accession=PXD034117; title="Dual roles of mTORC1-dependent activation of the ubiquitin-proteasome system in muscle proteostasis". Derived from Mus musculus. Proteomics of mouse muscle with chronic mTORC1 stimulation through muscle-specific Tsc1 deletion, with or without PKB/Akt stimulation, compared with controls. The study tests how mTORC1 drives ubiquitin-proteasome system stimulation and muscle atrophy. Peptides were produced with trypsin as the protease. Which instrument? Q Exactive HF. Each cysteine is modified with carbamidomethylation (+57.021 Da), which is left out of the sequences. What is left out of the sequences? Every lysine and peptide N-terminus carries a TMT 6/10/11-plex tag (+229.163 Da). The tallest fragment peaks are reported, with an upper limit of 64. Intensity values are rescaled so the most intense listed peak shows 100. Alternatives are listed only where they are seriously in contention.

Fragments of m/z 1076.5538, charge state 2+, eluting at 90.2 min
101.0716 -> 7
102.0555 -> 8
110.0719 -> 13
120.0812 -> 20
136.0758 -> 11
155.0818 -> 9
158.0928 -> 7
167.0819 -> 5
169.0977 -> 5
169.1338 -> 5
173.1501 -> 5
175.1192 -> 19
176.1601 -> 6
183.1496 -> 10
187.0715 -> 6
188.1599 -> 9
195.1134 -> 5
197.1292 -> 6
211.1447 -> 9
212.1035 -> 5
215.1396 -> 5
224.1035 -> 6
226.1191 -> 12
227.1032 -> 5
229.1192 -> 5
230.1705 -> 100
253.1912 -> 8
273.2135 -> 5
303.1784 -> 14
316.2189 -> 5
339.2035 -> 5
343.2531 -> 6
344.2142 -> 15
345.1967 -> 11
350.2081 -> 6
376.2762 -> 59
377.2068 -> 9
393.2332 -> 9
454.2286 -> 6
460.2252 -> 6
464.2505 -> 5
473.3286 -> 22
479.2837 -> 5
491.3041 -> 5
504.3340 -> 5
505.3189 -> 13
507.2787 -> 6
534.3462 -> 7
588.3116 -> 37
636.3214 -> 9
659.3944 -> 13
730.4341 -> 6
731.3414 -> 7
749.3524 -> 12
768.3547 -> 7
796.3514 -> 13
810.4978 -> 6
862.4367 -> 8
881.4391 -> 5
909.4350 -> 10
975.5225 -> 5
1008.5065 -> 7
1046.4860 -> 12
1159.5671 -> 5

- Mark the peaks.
  175.1192: y1 +R
303.1784: y2 +Q
588.3116: y5 +GVE
344.2142: b1 +N
507.2787: b2 +Y
636.3214: b3 +E
796.3514: b4 +C
909.4350: b5 +L
1008.5065: b6 +V
158.0928: y1-NH3
316.2189: a1
479.2837: a2
768.3547: a4
881.4391: a5
101.0716: immonium Q
102.0555: immonium E
136.0758: immonium Y
230.1705: whole tag

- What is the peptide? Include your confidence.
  {"NYECLVNTLLDGVEQR": "99%"}

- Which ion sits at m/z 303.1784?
  The peak at m/z 303.1784 is y2: the last 2 residues (QR), charge 1+.